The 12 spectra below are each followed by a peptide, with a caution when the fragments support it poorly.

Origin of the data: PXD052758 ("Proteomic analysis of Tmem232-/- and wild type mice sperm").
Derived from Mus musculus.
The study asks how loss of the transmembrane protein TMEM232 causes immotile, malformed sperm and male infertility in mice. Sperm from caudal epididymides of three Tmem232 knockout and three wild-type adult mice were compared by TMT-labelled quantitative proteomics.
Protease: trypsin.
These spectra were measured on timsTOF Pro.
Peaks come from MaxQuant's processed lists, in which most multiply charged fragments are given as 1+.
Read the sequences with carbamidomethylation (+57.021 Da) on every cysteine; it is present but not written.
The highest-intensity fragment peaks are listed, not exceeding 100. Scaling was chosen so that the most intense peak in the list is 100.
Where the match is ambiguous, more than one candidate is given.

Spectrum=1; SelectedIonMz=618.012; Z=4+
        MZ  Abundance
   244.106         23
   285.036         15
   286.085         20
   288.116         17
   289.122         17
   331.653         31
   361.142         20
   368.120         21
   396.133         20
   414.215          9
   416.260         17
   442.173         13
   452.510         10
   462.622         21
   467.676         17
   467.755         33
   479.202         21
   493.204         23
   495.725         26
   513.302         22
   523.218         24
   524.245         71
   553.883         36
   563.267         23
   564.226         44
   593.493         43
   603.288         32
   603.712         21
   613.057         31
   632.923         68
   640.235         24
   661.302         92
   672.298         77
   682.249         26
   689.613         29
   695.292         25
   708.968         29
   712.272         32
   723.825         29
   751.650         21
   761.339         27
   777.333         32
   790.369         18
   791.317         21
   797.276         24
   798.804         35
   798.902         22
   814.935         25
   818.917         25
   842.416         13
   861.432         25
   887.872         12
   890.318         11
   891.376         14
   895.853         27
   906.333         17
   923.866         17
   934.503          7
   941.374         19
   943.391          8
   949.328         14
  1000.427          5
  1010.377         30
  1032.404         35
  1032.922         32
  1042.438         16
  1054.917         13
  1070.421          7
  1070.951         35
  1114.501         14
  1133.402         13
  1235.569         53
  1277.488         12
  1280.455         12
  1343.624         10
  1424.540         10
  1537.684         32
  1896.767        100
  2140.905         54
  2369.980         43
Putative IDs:
1) VTEGWDEDGHHSEESLHYEGR (prob. 99%)
Marked peaks: 1896.767 y16, 661.302 y5, 672.298 y11^2+, 524.245 y4, 632.923 y16^3+, 2369.980 y20, 1032.922 y17-18^2+, 1537.684 y13, 895.853 b16-18^2+, 861.432 y7, 288.116 int TEG, 891.376 y15^2+, 1054.917 b18^2+, 1343.624 y11, 414.215 int LHY, 1070.421 y18^2+

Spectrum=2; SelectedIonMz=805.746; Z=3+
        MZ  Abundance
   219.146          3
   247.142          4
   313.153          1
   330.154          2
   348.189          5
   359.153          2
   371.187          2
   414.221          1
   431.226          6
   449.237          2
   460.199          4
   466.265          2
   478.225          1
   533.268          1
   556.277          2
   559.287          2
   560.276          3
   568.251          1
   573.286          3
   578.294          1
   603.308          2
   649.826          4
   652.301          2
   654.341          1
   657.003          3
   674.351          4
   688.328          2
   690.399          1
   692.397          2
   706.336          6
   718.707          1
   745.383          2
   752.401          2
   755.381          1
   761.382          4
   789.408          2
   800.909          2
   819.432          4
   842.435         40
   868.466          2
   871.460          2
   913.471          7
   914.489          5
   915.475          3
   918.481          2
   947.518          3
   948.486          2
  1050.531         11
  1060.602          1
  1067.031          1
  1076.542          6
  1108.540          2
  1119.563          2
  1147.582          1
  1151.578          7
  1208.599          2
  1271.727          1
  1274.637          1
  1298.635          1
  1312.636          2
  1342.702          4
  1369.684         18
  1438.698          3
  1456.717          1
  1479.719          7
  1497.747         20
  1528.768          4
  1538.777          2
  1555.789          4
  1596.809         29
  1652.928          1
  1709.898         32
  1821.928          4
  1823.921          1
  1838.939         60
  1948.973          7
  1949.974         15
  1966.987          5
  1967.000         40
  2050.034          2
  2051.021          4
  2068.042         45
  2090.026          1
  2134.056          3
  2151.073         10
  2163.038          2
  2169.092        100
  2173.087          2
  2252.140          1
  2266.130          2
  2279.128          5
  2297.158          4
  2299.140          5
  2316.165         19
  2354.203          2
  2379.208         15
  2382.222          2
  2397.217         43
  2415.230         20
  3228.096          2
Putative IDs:
1) VFTTQELVQAFTHAPAALEADR (prob. 99%)
Marked peaks: 2169.092 y20, 1838.939 y17, 2068.042 y19, 1967.000 y18, 842.435 y8, 1709.898 y16, 1596.809 y15, 1497.747 y14, 2415.230 precursor, 2316.165 y21, 1369.684 y13, 1949.974 y18-17, 1050.531 y10, 2151.073 y20-18, 913.471 y9, 1151.578 y11, 1479.719 y14-18, 1948.973 y18-18, 431.226 b4-18, 706.336 b6, 1076.542 y20-17^2+, 2299.140 y21-17, 348.189 b3, 2051.021 y19-17, 819.432 b7, 247.142 b2, 1555.789 b14-18, 649.826 y12^2+, 674.351 y6, 1821.928 y17-17, 219.146 a2, 560.276 b5-17, 745.383 y7, 603.308 y5, 359.153 int TQE, 559.287 b5-18, 918.481 b8, 449.237 b4, 871.460 b16^2+, 2050.034 y19-18, 688.328 b6-18, 1298.635 y12, 478.225 int FTTQ

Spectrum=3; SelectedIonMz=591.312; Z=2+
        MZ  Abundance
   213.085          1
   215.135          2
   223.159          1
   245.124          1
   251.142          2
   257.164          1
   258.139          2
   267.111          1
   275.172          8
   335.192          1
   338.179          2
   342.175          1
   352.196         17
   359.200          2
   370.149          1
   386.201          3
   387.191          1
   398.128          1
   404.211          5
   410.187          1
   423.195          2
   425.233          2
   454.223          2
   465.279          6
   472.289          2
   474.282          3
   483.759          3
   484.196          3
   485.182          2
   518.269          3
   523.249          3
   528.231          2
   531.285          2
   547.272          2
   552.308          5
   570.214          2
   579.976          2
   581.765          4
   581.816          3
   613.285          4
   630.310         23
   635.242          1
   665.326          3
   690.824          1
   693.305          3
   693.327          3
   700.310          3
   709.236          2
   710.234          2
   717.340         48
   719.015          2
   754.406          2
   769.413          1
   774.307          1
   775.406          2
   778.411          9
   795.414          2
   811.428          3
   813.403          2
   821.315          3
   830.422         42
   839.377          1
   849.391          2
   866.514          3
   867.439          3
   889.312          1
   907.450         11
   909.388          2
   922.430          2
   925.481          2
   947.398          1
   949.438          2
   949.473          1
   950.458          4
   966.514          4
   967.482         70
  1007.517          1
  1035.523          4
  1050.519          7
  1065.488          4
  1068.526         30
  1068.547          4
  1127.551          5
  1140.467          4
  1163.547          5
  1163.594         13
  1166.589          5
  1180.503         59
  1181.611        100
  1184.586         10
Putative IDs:
1) ITHLSPEEQK (prob. 99%)
Marked peaks: 1181.611 precursor, 967.482 y8, 717.340 y6, 830.422 y7, 1068.526 y9, 630.310 y5, 352.196 b3, 907.450 b8, 778.411 b7, 275.172 y2, 1050.519 y9-18, 465.279 b4, 404.211 y3, 552.308 b5, 1035.523 b9, 950.458 y8-17, 613.285 y5-17, 518.269 b9^2+, 386.201 y3-18, 700.310 y6-17, 215.135 b2, 813.403 y7-17, 454.223 b8^2+, 338.179 int HLS, 387.191 y3-17, 949.473 y8-18, 1007.517 a9

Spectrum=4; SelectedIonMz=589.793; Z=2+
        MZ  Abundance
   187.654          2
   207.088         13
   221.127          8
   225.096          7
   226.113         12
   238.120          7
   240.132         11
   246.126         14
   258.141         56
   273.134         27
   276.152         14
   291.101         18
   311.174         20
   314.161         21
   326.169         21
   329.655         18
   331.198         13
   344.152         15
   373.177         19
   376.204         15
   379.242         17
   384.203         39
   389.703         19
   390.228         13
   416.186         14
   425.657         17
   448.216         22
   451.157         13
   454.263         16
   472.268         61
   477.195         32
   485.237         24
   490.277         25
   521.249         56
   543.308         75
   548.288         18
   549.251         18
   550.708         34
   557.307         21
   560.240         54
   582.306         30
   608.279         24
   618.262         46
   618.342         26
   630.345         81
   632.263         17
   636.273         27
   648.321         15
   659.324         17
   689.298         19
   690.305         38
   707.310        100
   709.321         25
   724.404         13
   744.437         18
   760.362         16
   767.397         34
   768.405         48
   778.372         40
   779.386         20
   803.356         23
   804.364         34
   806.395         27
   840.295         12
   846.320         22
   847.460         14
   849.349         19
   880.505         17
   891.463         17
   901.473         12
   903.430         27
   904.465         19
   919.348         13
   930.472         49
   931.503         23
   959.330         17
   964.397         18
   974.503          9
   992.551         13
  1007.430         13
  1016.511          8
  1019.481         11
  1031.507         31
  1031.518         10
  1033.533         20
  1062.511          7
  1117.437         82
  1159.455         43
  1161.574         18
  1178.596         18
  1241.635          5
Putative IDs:
1) FTYHSAPVEK (prob. 99%)
Marked peaks: 707.310 b6, 630.345 y6, 543.308 y5, 472.268 y4, 258.141 y2-18, 521.249 a4, 930.472 y8, 618.262 b5-18, 384.203 y7^2+, 804.364 b7, 767.397 y7, 636.273 b5, 903.430 b8, 608.279 a5, 326.169 int PVE, 689.298 b6-18, 549.251 b4, 454.263 y4-18, 276.152 y2, 1031.518 y9, 221.127 a2

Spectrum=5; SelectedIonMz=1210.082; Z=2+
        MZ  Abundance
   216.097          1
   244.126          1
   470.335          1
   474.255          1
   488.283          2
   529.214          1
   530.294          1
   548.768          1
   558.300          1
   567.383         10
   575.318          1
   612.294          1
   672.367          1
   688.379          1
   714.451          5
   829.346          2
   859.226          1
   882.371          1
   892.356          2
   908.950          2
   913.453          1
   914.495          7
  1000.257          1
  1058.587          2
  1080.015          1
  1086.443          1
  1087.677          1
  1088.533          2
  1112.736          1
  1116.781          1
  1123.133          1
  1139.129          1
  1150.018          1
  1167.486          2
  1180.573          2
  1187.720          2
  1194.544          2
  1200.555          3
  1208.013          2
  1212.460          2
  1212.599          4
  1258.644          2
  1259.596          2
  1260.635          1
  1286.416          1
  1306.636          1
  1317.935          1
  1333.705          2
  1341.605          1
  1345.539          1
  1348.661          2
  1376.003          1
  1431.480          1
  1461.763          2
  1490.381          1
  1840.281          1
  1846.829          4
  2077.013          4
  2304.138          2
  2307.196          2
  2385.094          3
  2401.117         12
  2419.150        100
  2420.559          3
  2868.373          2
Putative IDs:
1) DQVGEENWQQFSEQFPPLLK (prob. 90%)
Marked peaks: 2419.150 precursor, 567.383 y5, 714.451 y6, 2077.013 y17, 2304.138 y19, 1333.705 y11, 1088.533 y18^2+, 1461.763 y12, 1058.587 y9, 470.335 y4, 1086.443 b9, 529.214 b5, 1080.015 y18-17^2+, 216.097 a2

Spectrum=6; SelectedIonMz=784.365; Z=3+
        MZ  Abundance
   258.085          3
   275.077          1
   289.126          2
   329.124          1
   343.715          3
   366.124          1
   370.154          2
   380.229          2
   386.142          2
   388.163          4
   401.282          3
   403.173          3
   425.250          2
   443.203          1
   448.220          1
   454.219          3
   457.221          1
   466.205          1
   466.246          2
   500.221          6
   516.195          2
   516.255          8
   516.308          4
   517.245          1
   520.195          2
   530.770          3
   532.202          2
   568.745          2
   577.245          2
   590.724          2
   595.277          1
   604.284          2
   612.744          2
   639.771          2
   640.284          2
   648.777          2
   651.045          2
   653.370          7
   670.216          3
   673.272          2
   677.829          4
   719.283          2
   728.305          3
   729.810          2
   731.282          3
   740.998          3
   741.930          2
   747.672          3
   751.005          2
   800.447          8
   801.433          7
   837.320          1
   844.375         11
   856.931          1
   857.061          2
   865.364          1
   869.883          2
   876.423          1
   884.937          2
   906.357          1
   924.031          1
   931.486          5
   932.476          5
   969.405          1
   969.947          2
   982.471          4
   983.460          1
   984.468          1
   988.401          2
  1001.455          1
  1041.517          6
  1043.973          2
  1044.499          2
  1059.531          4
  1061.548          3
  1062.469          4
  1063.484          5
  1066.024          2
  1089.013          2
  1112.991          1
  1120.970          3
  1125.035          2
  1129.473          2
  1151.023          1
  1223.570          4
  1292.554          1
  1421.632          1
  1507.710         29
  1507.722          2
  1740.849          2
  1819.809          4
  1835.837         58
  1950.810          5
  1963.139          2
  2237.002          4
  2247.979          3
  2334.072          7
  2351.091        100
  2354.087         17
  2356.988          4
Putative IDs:
1) LNCKPCAPGMYQMFHDLLR (prob. 99%)
Marked peaks: 2351.091 precursor, 1835.837 y15, 844.375 b7, 516.255 b4, 800.447 y6, 653.370 y5, 1041.517 y8-18, 1950.810 b16, 931.486 y7, 1062.469 y17^2+, 516.308 y4, 388.163 b3, 982.471 y16^2+, 1059.531 y8, 403.173 int NCK, 401.282 y3, 1089.013 b18^2+, 466.246 y7^2+, 370.154 b3-18, 577.245 int PGMYQ, 1129.473 b10, 1507.722 y12, 869.883 y14^2+, 1292.554 b11, 457.221 int KPCA, 329.124 int PCA

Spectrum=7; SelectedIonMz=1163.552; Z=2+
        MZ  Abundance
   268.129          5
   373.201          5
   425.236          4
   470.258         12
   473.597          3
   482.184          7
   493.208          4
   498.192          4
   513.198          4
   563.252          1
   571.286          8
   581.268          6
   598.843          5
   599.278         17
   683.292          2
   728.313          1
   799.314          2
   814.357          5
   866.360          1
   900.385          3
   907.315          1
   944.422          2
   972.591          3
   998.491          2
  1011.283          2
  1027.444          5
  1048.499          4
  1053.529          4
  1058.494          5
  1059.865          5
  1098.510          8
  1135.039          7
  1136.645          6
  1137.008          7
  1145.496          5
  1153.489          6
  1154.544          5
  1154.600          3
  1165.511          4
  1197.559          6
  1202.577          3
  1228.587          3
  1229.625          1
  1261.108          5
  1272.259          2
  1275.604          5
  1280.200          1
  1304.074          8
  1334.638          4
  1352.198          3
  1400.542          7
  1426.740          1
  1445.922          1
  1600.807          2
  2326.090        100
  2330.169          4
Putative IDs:
1) GQGGAEVEGDVVVEGSGESLPPEK (prob. 90%)
Marked peaks: 2326.090 precursor, 599.278 b7, 470.258 y4, 1098.510 b12, 1135.039 y23^2+, 1197.559 b13, 581.268 b7-18, 1154.544 precursor-18^2+, 373.201 y3, 1228.587 y12, 900.385 b10, 1426.740 y14, 728.313 b8

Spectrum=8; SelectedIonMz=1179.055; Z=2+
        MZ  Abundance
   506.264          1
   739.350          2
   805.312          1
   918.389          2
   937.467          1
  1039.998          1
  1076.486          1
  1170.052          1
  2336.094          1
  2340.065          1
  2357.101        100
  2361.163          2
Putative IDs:
1) TSGTVEDDLIIFPDDCEFKR (prob. 60%)
2) anything else (prob. 40%)
Marked peaks: 2357.101 precursor, 739.350 y5, 918.389 b9, 1076.486 y18-17^2+, 805.312 b8, 1170.052 precursor-18^2+

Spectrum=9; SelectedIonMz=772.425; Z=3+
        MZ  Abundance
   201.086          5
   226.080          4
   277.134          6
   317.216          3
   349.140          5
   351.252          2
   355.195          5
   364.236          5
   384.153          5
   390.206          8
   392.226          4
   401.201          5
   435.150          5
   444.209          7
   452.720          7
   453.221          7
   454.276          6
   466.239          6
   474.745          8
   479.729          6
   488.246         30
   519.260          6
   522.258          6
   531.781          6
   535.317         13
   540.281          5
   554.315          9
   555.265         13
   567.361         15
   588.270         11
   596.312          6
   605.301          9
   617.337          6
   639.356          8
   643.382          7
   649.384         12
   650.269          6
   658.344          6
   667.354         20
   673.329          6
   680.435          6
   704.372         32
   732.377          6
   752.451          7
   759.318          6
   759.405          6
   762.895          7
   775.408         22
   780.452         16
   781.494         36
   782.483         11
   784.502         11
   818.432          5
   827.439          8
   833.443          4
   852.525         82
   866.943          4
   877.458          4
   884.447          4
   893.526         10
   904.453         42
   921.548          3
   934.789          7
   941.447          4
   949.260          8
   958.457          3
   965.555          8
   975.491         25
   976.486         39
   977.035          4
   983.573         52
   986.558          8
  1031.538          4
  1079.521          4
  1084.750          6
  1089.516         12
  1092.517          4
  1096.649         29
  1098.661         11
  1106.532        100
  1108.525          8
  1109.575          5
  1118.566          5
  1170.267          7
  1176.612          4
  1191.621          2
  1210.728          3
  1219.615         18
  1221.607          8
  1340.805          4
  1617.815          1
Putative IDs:
1) KQNSFVAEAMLLMATILHLGK (prob. 99%)
Marked peaks: 1106.532 b10, 852.525 y8, 983.573 y9, 904.453 b8, 781.494 y7, 704.372 b6, 488.246 b9^2+, 1096.649 y10, 975.491 b9, 775.408 b7, 1219.615 b11, 567.361 y5, 1089.516 b10-17, 588.270 b5-17, 605.301 b5, 965.555 y9-18, 444.209 b8-17^2+, 454.276 y4, 658.344 b12-17^2+, 479.729 b9-17^2+, 732.377 b13^2+, 680.435 y6, 201.086 int AE, 364.236 int ILH, 958.457 b9-17, 317.216 y3, 1191.621 a11, 1617.815 b15-18

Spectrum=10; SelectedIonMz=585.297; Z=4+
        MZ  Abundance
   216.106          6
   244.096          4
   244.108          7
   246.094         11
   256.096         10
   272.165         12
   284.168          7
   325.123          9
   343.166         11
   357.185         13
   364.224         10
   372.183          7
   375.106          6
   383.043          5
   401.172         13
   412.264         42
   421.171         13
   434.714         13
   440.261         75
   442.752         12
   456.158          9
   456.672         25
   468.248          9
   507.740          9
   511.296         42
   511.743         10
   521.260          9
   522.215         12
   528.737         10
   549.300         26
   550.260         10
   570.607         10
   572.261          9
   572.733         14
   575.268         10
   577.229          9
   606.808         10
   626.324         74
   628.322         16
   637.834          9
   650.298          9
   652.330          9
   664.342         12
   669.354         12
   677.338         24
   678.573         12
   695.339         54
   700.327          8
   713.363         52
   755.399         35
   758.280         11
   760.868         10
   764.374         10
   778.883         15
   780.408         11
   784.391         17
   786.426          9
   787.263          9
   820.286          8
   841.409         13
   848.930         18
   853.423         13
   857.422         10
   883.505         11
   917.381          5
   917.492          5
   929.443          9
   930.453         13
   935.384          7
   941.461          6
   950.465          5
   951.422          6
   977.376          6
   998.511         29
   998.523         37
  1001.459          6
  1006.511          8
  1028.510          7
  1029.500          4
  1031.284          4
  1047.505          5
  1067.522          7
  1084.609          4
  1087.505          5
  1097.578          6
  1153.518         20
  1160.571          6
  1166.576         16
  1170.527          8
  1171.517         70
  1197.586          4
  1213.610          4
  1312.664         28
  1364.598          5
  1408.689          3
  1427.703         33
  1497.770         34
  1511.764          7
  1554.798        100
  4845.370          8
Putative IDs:
1) RSPVADSAGWVDVDKETLQHK (prob. 99%)
Marked peaks: 1554.798 y13, 440.261 b4, 626.324 b6, 695.339 b7-18, 713.363 b7, 511.296 b5, 412.264 a4, 998.523 y8, 755.399 y6, 1497.770 y12, 549.300 y9^2+, 784.391 b8, 841.409 b9, 357.185 b7^2+, 883.505 y7, 606.808 y10^2+, 284.168 y2, 941.461 y17-17^2+, 1097.578 y9

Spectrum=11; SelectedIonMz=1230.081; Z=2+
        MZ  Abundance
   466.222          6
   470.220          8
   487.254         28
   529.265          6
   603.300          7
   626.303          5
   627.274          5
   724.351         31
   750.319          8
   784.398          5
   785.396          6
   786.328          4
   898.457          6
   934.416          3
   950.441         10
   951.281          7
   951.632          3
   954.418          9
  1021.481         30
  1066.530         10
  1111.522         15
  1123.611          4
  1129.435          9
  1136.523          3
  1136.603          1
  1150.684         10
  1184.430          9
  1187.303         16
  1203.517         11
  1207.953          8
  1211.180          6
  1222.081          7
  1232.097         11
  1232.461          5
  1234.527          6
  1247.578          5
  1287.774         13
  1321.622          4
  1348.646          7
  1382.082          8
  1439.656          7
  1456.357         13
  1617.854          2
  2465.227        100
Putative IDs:
1) LSPEEPAPEAPETPETPEAPGGSAV (prob. 90%)
Marked peaks: 724.351 b7, 1021.481 b10, 487.254 y6, 1111.522 y12, 950.441 b9, 1348.646 b13, 1247.578 b12, 784.398 y9

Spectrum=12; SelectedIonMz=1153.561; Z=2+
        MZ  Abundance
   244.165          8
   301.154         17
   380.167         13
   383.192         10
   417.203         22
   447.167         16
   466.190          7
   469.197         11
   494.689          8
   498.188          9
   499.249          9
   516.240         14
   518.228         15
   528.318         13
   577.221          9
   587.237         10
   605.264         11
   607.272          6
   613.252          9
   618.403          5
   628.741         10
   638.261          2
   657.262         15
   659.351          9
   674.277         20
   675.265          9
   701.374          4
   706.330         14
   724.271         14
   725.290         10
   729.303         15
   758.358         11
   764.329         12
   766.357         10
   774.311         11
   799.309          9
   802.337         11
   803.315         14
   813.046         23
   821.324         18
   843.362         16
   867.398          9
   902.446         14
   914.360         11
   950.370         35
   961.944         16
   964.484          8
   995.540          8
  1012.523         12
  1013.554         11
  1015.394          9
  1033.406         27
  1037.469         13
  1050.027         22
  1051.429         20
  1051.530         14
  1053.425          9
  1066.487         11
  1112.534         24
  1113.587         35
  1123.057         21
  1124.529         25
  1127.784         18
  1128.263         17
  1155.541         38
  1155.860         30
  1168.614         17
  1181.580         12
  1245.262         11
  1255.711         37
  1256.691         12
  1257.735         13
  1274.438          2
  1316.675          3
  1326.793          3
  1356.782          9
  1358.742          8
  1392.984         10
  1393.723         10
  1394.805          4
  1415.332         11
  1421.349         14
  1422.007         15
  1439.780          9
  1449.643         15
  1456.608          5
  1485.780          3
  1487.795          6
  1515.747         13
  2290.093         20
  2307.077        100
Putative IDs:
1) [Gln->pyro-Glu]-QPPPDSSEETPPTTQNFIIPK (prob. 90%)
Marked peaks: 1255.711 y11, 950.370 b9, 1033.406 b10-18, 674.277 b7-18, 1051.429 b10, 821.324 b8, 518.228 b5, 803.315 b8-18, 605.264 b6, 587.237 b6-18, 675.265 b7-17, 244.165 y2, 1485.780 y13